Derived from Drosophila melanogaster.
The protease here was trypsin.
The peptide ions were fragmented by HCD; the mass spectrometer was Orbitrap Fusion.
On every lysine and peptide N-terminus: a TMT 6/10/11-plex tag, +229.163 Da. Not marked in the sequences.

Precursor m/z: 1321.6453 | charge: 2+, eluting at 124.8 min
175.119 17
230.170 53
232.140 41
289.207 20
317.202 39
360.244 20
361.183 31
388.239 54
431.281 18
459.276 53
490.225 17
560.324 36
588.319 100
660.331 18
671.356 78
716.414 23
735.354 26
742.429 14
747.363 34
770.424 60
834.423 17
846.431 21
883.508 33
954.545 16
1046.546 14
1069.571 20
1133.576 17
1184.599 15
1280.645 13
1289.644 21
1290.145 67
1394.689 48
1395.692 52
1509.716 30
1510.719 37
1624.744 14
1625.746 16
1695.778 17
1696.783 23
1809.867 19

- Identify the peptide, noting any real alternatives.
  SAAEM[Oxidation]VLADDNFSSIVSAVEEGR, probability 99%

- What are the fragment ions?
  175.119 (y(1)), 230.170 (tag ion), 232.140 (y(2)), 289.207 (a(1)), 317.202 (b(1)), 360.244 (a(2)), 361.183 (y(3)), 388.239 (b(2)), 431.281 (a(3)), 459.276 (b(3)), 490.225 (y(4)), 560.324 (a(4)), 588.319 (b(4)), 660.331 (y(6)), 671.356 (b(5)-CH4SO), 735.354 (b(5)), 747.363 (y(7)), 770.424 (b(6)-CH4SO), 834.423 (b(6)), 846.431 (y(8)), 883.508 (b(7)-CH4SO), 954.545 (b(8)-CH4SO), 1046.546 (y(10)), 1069.571 (b(9)-CH4SO), 1133.576 (b(9)), 1184.599 (b(10)-CH4SO), 1280.645 (y(12)), 1289.644 (p-CH4SO++), 1394.689 (y(13)), 1395.692 (y(13) iso1), 1509.716 (b(12)), 1510.719 (b(12) iso1), 1624.744 (y(15)), 1625.746 (y(15) iso1), 1695.778 (y(16)), 1696.783 (y(16) iso1)

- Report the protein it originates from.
  Calcium-transporting ATPase sarcoplasmic/endoplasmic reticulum type (SERCA, P22700), residues 729 to 751.

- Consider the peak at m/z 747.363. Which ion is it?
  At m/z 747.363 the ion is y(7), which denotes the last 7 residues (SAVEEGR), charge 1+.